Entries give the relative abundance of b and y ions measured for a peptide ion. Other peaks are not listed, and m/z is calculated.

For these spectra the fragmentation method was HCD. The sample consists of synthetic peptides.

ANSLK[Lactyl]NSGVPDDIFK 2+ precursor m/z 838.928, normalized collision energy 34
147.113 12 y1
186.087 17 b2
273.119 25 b3
294.181 19 y2
386.203 6 b4
407.265 8 y3
522.292 14 y4
586.320 3 b5
637.319 4 y5
734.372 100 y6
746.388 1 y13 2+
833.440 7 y7
844.416 2 b8
890.462 21 y8
943.484 1 b9
977.494 21 y9
1091.537 33 y10
1291.653 18 y11
1383.675 1 b13
1404.737 3 y12
1491.769 2 y13

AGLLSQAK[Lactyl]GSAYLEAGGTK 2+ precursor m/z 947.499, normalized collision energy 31
129.066 1 b2
147.113 12 y1
242.150 100 b3
248.160 7 y2
305.182 11 y3
355.234 16 b4
362.203 27 y4
433.241 44 y5
442.266 14 b5
455.237 1 y9 2+
493.269 1 b10 2+
562.283 31 y6
570.325 10 b6
610.320 1 b12 2+
627.322 4 y12 2+
641.362 14 b7
675.367 26 y7
726.870 3 y14 2+
731.383 3 b14 2+
770.386 2 y15 2+
838.430 24 y8
841.478 4 b8
874.447 4 b18 2+
909.468 18 y9
996.500 17 y10
1053.521 96 y11
1253.637 48 y12
1324.674 41 y13
1332.716 1 b13
1452.733 16 y14
1539.765 26 y15
1652.849 2 y16

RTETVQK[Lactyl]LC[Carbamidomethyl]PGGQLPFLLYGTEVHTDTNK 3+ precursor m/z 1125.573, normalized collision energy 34
147.113 19 y1
181.605 29 y3 2+
261.156 9 y2
358.172 6 y6 2+
362.203 18 y3
387.199 9 b3
458.248 27 b7 2+
477.230 12 y4
488.246 7 b4
578.278 27 y5
587.315 26 b5
632.794 7 y11 2+
715.337 47 y6
715.373 21 b6
814.405 20 y7
867.938 10 y15 2+
915.489 49 b7
943.448 10 y8
1028.573 100 b8
1044.496 11 y9
1094.058 8 y20 2+
1101.517 77 y10
1264.580 79 y11
1377.664 43 y12
1490.749 12 y13
1734.870 51 y15

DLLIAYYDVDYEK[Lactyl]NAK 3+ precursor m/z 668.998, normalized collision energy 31
147.113 21 y1
218.150 13 y2
229.118 100 b2
266.658 1 y4 2+
332.193 20 y3
342.202 92 b3
412.711 7 y6 2+
455.286 14 b4
470.225 7 y7 2+
526.324 22 b5
532.309 25 y4
577.272 2 y9 2+
658.804 2 y10 2+
661.352 47 y5
689.387 6 b6
824.415 18 y6
939.442 34 y7
967.477 1 b8
1038.510 8 y8
1066.546 1 b9
1153.537 23 y9
1316.600 3 y10
1479.664 1 y11